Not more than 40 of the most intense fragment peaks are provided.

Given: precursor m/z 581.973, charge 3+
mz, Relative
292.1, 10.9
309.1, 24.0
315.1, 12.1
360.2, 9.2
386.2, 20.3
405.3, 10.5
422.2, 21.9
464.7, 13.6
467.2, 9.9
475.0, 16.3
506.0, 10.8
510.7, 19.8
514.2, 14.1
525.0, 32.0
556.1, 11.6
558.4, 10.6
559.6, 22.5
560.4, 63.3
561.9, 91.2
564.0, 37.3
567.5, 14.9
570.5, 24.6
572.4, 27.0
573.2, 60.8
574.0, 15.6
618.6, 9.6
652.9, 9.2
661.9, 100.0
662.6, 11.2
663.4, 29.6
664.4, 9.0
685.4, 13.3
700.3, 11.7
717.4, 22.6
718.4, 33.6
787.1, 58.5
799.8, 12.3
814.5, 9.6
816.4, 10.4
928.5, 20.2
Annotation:
mz,ion
685.4,y6
814.5,y7 +E
928.5,y8 +N
464.7,y8++
514.2,y9++ +V
564.0,y10++ +V
661.9,y12++ +PV
718.4,y13++ +I
787.1,y14++ +H
525.0,y14+++
309.1,b2 +(carb)-QH
422.2,b3 +I
717.4,b6 +PVV
816.4,b7 +V
799.8,b14++
292.1,b2-NH3
405.3,b3-NH3
652.9,b11++ or y12-H2O++
Matches: {"(carb)-QHIPVVVNENMVGHK": 0.85}
Mods: carbamylation on the N-terminus
Chemical formula: C75H122N24O22S
Share of listed intensity explained: 47%
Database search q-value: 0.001
Protein: Small ribosomal subunit protein uS19 (rpsS, A0A1E7YTS2)
Observed mass: 1742.897 Da
Order not shown by the fragments: P4-V5, N10-H14

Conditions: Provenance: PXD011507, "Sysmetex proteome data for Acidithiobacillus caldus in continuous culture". The biological source of the sample is Acidithiobacillus caldus. Conditions of this sample: strain: DSM 8584; genome: GCF_000175575.2; setting: axenic continuous culture, 38 °C; medium: Mackintosh basal salt medium with 5 mM potassium tetrathionate, pH 2.0. The peptides result from digestion with trypsin. MS/MS on LTQ Orbitrap Elite, fragmentation by CID. Fragment m/z values are accurate only to about 0.5.